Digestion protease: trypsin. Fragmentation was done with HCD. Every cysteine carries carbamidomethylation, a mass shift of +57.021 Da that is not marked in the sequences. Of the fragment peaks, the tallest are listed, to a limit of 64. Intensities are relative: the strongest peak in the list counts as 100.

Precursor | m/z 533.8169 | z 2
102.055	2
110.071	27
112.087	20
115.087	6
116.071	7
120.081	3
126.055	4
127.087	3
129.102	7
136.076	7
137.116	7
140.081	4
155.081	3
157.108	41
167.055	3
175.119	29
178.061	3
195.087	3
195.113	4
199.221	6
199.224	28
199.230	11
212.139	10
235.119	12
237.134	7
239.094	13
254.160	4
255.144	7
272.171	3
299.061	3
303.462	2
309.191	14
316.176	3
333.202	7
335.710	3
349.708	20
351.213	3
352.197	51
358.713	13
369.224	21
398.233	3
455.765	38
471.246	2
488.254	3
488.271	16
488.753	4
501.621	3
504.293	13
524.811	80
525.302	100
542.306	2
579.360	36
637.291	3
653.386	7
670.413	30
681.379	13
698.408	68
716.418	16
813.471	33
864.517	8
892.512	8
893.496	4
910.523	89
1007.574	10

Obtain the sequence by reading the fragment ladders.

Precursor record: m/z 533.8169 | charge 2+ | neutral mass 1065.619 Da.

y ions read from the C-terminal end; the starting point is water plus a proton (19.018):
y1 175.119: +156.101 = R
y2 272.171: +97.052 = P
y3 369.224: +97.053 = P
y5 579.360: +210.136 = a mass that would fit L/I + P
y6 716.418: +137.058 = H
y7 813.471: +97.053 = P
y8 910.523: +97.052 = P
Last y -> MH+ (whole peptide): 156.10 = R

b series, reading in from the N-terminus, initial value a proton (1.007):
b2 254.160: +253.153 = a mass that would fit P + R
b3 351.213: +97.053 = P
b4 488.271: +137.058 = H
b6 698.408: +210.137 = a mass that would fit L/I + P
b8 892.512: +194.104 = a mass that would fit P + P
From: last b ion; to: whole peptide (MH+ - H2O); difference: 156.10 = R

The steps fix RPPH[210.137 Da]PPR, where a mass stands for residues that they leave open.

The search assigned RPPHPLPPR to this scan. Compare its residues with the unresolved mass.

Gap 210.137 -> PL (210.137)
Peptide mass: 1065.620 Da (calculated).

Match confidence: very strong, 99%
Annotation: 525.302 p-NH3++; 910.523 y8+; 524.811 p-H2O++; 698.408 b6+; 352.197 y3-NH3+; 157.108 y1-H2O+; 455.765 y8++; 579.360 y5+; 813.471 y7+; 670.413 a6+; 175.119 y1+; 110.071 imm. H; 369.224 y3+; 112.087 imm. R-NH3; 349.708 b6++; 488.271 b4+; 716.418 y6+; 358.713 y6++; 681.379 b6-NH3+; 235.119 PH internal; 892.512 b8+; 864.517 a8+; 237.134 b2-NH3+; 255.144 y2-NH3+; 333.202 b3-H2O+; 254.160 b2+; 893.496 y8-NH3+; 195.113 PP internal; 272.171 y2+; 398.233 b7++; 351.213 b3+; 471.246 b4-NH3+; 542.306 PPHPL internal